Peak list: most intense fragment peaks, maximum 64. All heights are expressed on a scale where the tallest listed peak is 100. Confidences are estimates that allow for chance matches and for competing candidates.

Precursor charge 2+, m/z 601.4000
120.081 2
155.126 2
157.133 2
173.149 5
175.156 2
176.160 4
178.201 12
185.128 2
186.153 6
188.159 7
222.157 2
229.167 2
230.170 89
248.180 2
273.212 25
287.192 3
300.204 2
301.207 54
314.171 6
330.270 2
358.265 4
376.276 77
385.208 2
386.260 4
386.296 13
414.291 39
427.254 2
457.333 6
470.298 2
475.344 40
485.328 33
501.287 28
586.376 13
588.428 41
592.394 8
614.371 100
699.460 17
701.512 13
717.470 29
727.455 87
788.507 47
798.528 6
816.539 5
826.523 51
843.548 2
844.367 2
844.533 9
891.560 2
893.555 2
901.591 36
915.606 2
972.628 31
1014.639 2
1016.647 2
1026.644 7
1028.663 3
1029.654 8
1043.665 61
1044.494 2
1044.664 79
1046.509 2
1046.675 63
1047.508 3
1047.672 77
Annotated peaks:
230.170,tag ion
287.192,b1
358.265,a2
376.276,y1
386.260,b2
457.333,y2-H2O
475.344,y2
501.287,b3
586.376,a4
588.428,y3
592.394,prec-H2O²⁺
614.371,b4
699.460,a5
701.512,y4
727.455,b5
798.528,y5-H2O
816.539,y5
826.523,b6
915.606,y6
Best hit: (+229.16)-GVDLLVK(+229.16)
How sure: high
Calculated monoisotopic mass: 1200.7848 Da
Mass error: +0.6 ppm
Explained intensity: 46%
Protein: Inhibitor of Bruton tyrosine kinase (Ibtk, Q6ZPR6)
Position in protein: 75-81
Precursor neutral mass: 1200.785 Da
Stretches of unproven order: none

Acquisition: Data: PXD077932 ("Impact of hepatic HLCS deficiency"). The biological material was derived from Mus musculus. Conditions of this sample: run type: fraction series; material: liver; genotype: Hlcs floxed; time: 24 h fasted; tmt mix: eGFP-injected control and iCre-injected Hlcs liver knockout; fraction: 10. Digestion protease: trypsin. Instrument used: Orbitrap Fusion Lumos. Fragmentation used: HCD.